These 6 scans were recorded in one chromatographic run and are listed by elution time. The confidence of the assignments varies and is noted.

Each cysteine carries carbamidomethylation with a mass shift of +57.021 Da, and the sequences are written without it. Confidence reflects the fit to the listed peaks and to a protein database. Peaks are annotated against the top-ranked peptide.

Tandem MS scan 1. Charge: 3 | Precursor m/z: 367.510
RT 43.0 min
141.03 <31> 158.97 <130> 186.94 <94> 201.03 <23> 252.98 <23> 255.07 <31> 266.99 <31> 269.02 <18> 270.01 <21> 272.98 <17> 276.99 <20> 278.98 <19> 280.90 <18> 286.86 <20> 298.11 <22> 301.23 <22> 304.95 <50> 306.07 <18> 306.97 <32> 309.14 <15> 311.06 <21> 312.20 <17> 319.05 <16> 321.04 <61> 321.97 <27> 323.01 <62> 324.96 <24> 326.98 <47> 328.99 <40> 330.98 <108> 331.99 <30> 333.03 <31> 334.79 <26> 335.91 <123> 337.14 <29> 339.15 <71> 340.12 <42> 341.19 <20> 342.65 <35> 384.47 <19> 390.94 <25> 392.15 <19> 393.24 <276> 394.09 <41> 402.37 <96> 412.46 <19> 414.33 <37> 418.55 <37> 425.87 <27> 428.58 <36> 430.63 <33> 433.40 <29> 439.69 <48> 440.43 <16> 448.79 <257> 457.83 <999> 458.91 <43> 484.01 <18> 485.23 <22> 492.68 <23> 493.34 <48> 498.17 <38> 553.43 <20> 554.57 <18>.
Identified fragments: 393.24 [y6^2+], 457.83 [y7^2+ +E], 186.94 [b2 +DA], 448.79 [y7-18^2+], 158.97 [a2 or b3^2+]
Best candidate: DAETMQRHL
Confidence: very high, 99%
Species: Schizosaccharomyces pombe | Precursor neutral mass: 1099.508 Da

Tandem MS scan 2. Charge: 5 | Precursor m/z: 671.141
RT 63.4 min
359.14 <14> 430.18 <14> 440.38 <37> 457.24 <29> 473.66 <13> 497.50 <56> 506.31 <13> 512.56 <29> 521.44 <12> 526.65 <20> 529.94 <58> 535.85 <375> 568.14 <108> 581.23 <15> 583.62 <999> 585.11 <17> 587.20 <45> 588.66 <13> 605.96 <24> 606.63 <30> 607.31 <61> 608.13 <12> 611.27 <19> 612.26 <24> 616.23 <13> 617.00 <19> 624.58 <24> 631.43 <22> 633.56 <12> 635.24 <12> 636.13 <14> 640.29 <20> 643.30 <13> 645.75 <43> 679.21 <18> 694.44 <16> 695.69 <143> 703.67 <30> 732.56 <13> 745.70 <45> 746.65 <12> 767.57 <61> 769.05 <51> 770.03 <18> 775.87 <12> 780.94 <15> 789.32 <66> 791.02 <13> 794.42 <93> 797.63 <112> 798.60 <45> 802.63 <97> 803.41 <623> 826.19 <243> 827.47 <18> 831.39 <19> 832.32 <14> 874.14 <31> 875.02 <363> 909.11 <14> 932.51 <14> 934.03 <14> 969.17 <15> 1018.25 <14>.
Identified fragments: 695.69 [y14^2+], 797.63 [y16^2+ +GF], 826.19 [y17^2+ +G], 583.62 [y18^3+ +P], 767.57 [b14^2+], 802.63 [b15^2+ +A], 568.14 [b16^3+ or y11^2+]
Best candidate: DAGYRRAEKKDDGAAPGGFAPSFRGGFGRPVAA
Confidence: high, 90%
Species: Schizosaccharomyces pombe | Precursor neutral mass: 3350.669 Da

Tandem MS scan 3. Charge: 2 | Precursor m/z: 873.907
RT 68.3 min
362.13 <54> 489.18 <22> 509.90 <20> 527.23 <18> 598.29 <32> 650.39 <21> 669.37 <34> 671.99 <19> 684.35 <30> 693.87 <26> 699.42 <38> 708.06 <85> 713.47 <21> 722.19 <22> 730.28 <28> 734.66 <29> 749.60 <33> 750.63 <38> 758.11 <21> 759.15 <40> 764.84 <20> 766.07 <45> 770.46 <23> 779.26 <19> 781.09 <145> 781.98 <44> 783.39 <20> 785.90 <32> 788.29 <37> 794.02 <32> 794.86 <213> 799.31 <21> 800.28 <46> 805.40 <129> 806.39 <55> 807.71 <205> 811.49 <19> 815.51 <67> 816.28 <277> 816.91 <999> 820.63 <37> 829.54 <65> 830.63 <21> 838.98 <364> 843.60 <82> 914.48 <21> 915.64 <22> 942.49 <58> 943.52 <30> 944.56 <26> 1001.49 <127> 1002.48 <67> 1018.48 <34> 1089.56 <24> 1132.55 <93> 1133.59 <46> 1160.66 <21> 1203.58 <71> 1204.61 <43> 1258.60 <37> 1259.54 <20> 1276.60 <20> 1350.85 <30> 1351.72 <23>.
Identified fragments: 489.18 [y5], 805.40 [y8 +GMQ], 1018.48 [y10 +GR], 684.35 [y13^2+ +FAM], 766.07 [y14^2+ +Y], 816.28 [y15^2+ +T], 527.23 [b4], 598.29 [b5 +A], 942.49 [b8 +MGR], 1258.60 [b11 +GMQ], 708.06 [b12^2+ +R], 730.28 [y7-18], 788.29 [y8-17], 1001.49 [y10-17], 1132.55 [y11-17], 1203.58 [y12-17], 807.71 [y15-18^2+], 362.13 [b3-18], 806.39 [y8 iso1], 1002.48 [y10-17 iso1], 1133.59 [y11-17 iso1], 1204.61 [y12-17 iso1], 1259.54 [b11 iso1]
Best candidate: DTYFAMGRGMQRAATA
Confidence: very high, 99%
Species: Schizosaccharomyces pombe | Precursor neutral mass: 1745.799 Da

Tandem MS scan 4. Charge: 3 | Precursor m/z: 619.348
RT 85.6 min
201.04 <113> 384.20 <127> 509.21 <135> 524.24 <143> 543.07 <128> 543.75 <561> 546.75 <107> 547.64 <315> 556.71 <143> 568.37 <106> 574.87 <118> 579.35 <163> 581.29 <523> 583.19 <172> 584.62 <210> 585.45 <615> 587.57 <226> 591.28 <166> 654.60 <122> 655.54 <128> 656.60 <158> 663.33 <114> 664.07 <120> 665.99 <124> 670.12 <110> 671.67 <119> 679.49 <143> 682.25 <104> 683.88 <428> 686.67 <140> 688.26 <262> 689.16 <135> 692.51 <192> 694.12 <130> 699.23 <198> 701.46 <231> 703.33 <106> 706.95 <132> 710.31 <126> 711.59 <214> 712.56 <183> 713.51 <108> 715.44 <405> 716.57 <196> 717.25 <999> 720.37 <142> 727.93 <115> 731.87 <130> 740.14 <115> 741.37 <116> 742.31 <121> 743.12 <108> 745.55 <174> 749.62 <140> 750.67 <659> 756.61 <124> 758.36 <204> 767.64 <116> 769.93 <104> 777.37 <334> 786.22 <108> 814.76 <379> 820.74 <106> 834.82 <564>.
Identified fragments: 750.67 [y13^2+], 814.76 [y14^2+ +K], 543.75 [y14^3+], 581.29 [y15^3+ +L], 201.04 [a2], 686.67 [y12^2+ or b12^2+]
Best candidate: DLKKCVALSEEVIRPV
Confidence: low, 55%
Precursor neutral mass: 1855.022 Da

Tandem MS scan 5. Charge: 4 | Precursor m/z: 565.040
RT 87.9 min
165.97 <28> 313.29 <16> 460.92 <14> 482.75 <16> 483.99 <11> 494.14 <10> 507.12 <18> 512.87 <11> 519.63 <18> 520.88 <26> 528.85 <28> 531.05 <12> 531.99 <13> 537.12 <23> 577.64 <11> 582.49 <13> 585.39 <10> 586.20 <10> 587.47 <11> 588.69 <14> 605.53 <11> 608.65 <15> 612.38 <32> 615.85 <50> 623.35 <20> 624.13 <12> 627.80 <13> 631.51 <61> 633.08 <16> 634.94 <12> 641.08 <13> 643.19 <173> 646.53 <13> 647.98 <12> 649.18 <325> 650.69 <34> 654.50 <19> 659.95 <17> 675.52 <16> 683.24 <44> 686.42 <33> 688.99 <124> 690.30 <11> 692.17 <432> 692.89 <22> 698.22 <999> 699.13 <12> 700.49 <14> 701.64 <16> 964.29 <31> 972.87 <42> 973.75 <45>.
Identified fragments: none
Best candidate: no confident match
Precursor neutral mass: 2256.131 Da

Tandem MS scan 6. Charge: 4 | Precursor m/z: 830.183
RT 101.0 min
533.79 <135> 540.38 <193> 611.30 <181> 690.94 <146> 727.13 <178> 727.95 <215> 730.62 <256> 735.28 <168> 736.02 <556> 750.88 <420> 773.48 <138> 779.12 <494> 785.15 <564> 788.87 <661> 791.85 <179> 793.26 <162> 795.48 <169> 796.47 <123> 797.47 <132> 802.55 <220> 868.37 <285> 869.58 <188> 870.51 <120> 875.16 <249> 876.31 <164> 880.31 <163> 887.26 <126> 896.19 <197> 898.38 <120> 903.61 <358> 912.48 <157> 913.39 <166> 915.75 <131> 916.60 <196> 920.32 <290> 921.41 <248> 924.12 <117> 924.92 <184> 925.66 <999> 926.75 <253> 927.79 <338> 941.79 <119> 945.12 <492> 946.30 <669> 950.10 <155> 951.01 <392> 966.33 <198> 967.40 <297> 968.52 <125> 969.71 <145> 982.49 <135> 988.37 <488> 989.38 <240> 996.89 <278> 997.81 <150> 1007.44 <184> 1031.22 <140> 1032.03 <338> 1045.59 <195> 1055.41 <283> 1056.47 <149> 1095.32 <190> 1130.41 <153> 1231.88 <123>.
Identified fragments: 540.38 [y5], 611.30 [y6 +A], 868.37 [y8 +EQ], 967.40 [y9 +V], 1130.41 [y10 +Y], 924.12 [y16^2+], 793.26 [b14^2+], 924.92 [b16^2+ +YT], 988.37 [b26^3+], 968.52 [y9 iso1]
Best candidate: (ac)-SFDRKDIGIKGLVLYTPNQYVEQAALEAH
Confidence: high, 90%
Species: Schizosaccharomyces pombe | Precursor neutral mass: 3316.703 Da

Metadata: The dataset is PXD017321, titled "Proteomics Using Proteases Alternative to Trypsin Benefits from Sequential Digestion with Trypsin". The sample material stems from Schizosaccharomyces pombe OY26. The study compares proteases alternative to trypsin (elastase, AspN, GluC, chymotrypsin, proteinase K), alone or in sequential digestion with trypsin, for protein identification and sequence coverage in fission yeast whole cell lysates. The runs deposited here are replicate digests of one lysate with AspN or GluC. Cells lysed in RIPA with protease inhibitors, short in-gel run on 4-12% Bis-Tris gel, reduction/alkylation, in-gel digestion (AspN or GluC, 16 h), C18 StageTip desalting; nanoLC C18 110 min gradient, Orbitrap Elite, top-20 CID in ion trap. Conditions of this sample: strain: oy26; material: whole cell lysate; extract: in-gel digest with AspN. The digest was prepared with Asp-N. The instrument was LTQ Orbitrap Elite, and the fragmentation method was CID. Low-resolution MS/MS; allow 0.5 m/z on fragment masses.